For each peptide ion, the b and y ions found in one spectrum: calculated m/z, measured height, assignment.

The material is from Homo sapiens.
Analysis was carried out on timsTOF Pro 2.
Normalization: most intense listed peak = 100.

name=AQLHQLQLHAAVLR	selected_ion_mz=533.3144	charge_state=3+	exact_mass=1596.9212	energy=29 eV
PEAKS
313.19; 38 = b3
333.71; 54 = y6^2
387.27; 14 = y3
450.25; 37 = b4
458.31; 100 = y4
510.82; 17 = y9^2
529.35; 83 = y5
570.82; 41 = b10^2
574.85; 23 = y10^2
578.30; 14 = b5
606.34; 45 = b11^2
643.38; 66 = y11^2
666.40; 69 = y6
691.39; 12 = b6
699.92; 68 = y12^2
779.49; 43 = y7
819.45; 21 = b7
907.55; 34 = y8
932.53; 33 = b8
1020.63; 19 = y9
1148.69; 23 = y10
END

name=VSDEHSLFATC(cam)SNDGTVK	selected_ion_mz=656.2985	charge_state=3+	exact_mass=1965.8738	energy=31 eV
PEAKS
360.68; 18 = y7^2
404.25; 33 = y4
431.18; 16 = b4
440.70; 29 = y8^2
458.21; 21 = b8^2
491.22; 29 = y9^2
493.73; 31 = b9^2
519.28; 47 = y5
544.26; 36 = b10^2
568.24; 7 = b5
600.27; 22 = y11^2
633.32; 29 = y6
655.27; 28 = b6
720.35; 100 = y7
768.35; 17 = b7
880.38; 18 = y8
915.42; 16 = b8
934.41; 19 = y17^2
981.43; 40 = y9
986.46; 20 = b9
1052.47; 9 = y10
1087.51; 14 = b10
1199.54; 9 = y11
1247.54; 6 = b11
END

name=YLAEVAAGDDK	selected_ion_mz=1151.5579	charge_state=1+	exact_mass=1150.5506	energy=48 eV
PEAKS
505.23; 84 = y5
647.34; 43 = b6
718.38; 60 = b7
775.40; 100 = b8
804.37; 42 = y8
890.43; 23 = b9
1005.45; 31 = b10
END

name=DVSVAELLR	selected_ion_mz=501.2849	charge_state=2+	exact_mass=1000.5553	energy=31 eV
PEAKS
288.20; 11 = y2
401.29; 26 = y3
530.33; 27 = y4
601.37; 100 = y5
700.44; 45 = y6
787.47; 35 = y7
END

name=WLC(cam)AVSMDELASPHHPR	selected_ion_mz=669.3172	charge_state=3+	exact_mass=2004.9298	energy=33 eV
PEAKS
272.17; 85 = y2
300.17; 83 = b2
409.23; 41 = y3
460.20; 51 = b3
522.27; 54 = y9^2
531.24; 25 = b4
546.29; 26 = y4
643.34; 99 = y5
645.31; 65 = y11^2
688.82; 61 = y12^2
730.37; 43 = y6
738.36; 67 = y13^2
773.88; 100 = y14^2
801.41; 40 = y7
853.89; 77 = y15^2
910.43; 54 = y16^2
914.50; 30 = y8
963.41; 26 = b8
1043.54; 51 = y9
1092.45; 19 = b9
1158.57; 20 = y10
1276.57; 23 = b11
1289.61; 62 = y11
END

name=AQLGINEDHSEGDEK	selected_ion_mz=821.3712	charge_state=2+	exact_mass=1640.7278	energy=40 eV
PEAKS
313.19; 39 = b3
370.21; 66 = b4
448.20; 34 = y4
483.29; 63 = b5
577.25; 45 = y5
597.34; 42 = b6
664.28; 30 = y6
726.38; 42 = b7
801.34; 48 = y7
841.41; 100 = b8
916.36; 42 = y8
1159.45; 22 = y10
1251.56; 49 = b12
1329.56; 25 = y12
1366.59; 21 = b13
1442.64; 47 = y13
END

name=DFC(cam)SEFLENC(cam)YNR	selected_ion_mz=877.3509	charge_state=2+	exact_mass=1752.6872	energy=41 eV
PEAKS
289.16; 42 = y2
423.13; 43 = b3
452.23; 33 = y3
612.26; 52 = y4
639.21; 38 = b5
726.30; 57 = y5
786.28; 72 = b6
855.34; 100 = y6
899.36; 22 = b7
968.43; 76 = y7
1028.40; 47 = b8
1115.49; 20 = y8
1244.54; 69 = y9
1331.57; 24 = y10
1491.60; 41 = y11
END

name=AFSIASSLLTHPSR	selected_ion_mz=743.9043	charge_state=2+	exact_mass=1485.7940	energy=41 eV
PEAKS
306.14; 69 = b3
359.20; 100 = y3
419.23; 72 = b4
496.26; 43 = y4
597.31; 64 = y5
710.39; 41 = y6
823.48; 67 = y7
910.51; 62 = y8
997.54; 38 = y9
1068.58; 90 = y10
1128.60; 66 = b11
1181.66; 31 = y11
END

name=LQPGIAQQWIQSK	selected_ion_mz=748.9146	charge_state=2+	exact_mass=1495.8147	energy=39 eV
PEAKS
339.20; 32 = b3
475.29; 60 = y4
661.37; 100 = y5
789.43; 68 = y6
917.48; 32 = y7
1022.54; 50 = b9
1101.61; 41 = y9
1158.63; 38 = y10
1255.68; 17 = y11
END